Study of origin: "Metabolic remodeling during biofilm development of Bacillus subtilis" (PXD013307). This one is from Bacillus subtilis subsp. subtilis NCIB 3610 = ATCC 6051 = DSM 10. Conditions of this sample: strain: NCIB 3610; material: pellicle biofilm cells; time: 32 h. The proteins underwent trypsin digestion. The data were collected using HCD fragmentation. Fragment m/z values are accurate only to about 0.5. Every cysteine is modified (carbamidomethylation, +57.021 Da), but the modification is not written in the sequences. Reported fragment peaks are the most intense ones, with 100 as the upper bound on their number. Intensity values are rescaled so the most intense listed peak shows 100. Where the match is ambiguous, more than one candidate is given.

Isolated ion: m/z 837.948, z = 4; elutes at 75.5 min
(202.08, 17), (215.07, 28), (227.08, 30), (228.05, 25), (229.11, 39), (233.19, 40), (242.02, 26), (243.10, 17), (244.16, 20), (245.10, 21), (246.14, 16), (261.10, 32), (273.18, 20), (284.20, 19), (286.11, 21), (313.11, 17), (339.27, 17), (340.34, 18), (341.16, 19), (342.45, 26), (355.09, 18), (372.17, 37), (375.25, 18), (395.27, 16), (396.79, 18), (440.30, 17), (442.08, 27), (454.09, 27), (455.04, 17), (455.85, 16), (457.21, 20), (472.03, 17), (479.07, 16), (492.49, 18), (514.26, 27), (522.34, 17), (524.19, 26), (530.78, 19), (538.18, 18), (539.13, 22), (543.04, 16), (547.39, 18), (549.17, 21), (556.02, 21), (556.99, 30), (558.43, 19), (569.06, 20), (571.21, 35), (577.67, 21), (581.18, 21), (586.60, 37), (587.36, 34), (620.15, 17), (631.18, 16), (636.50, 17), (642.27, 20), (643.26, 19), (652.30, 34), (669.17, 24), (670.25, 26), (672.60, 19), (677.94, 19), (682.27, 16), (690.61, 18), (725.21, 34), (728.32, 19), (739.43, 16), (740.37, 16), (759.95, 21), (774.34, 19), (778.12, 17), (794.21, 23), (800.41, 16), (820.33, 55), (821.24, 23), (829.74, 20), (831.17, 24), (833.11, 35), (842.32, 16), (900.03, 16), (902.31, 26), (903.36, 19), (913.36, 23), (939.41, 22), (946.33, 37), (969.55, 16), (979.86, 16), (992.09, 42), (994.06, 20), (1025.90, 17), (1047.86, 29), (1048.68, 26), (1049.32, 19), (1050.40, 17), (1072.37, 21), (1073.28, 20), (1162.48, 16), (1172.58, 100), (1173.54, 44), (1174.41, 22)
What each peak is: 514.26 (y4), 902.31 (y8), 800.41 (b7), 913.36 (b8), 229.11 (b2-NH3), 571.21 (b5-NH3 or b10++), 903.36 (y8 M+1)
Suggested sequence: MNNEVVLINNIISQINTHLSQAASDDIILR (fairly confident, 90%)
Theoretical neutral mass: 3347.7507 Da; Share of listed intensity explained: 8%; Cleavages seen: 4 of 29; Protein's organism: Bacillus subtilis